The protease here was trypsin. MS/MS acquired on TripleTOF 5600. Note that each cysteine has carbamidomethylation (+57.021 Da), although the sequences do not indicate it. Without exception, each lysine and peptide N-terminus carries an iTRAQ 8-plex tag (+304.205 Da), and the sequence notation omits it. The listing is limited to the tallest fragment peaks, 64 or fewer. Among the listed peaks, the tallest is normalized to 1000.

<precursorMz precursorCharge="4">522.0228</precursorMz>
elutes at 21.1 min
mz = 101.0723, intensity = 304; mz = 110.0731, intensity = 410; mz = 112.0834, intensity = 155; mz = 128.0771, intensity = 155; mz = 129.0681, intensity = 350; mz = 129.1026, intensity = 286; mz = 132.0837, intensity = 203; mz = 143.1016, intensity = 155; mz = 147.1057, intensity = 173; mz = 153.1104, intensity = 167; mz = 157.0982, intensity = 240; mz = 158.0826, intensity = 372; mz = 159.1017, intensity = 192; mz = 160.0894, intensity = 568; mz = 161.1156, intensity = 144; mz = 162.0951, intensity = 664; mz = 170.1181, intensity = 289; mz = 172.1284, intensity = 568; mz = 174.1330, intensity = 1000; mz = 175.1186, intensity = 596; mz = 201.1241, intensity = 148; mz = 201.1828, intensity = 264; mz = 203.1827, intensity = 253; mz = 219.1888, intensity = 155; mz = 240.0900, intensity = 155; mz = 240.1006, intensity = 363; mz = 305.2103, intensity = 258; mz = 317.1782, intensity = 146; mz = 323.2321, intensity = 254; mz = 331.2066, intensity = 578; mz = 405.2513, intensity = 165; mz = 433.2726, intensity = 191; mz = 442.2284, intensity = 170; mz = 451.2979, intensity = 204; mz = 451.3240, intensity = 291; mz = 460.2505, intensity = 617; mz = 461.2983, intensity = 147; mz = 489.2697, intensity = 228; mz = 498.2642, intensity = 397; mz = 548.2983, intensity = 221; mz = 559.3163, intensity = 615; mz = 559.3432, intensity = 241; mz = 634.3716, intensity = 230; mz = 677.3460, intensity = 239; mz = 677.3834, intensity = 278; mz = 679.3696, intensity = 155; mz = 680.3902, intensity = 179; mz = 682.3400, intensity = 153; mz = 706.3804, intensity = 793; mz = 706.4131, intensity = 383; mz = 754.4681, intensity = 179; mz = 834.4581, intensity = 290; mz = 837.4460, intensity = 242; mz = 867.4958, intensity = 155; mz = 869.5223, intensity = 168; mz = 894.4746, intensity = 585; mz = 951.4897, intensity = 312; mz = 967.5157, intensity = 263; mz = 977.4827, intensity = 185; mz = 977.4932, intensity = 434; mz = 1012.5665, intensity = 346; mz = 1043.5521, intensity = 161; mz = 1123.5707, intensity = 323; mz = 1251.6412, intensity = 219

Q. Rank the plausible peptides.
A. RTSMGGTQQQFVEGVR
Est. probability: 98%
Competing matches: none close

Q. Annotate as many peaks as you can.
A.
175.1186: y1
305.2103: whole tag
331.2066: y3
460.2505: y4
498.2642: b7^2
559.3163: y5
706.3804: y6
834.4581: y7
837.4460: b5
894.4746: b6
1123.5707: b8
1251.6412: b9

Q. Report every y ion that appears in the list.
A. y1, y3, y4, y5, y6 and y7.

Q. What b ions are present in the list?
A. b5, b6, b7, b8 and b9.

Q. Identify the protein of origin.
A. Catenin beta 1 (CTNNB1, A0ABI7WMP4), residues 552 to 567.